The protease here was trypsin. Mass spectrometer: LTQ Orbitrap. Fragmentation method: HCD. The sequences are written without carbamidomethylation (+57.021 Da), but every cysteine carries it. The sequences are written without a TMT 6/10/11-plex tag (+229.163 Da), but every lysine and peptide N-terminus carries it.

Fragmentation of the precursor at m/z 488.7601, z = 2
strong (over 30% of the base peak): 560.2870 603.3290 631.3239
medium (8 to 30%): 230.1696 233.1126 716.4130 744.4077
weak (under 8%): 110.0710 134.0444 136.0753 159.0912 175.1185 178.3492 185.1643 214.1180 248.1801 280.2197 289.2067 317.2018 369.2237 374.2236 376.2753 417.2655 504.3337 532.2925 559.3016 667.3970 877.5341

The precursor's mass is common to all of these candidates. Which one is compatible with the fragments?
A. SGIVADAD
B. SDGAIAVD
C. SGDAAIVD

Choice C (SGDAAIVD).

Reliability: near certain
Annotation:
b5	631.3239
b4	560.2870
a5	603.3290
cleaved tag	230.1696
b6	744.4077
y2	233.1126
a6	716.4130
a4	532.2925
b1	317.2018
y1	134.0444
b2	374.2236
a1	289.2067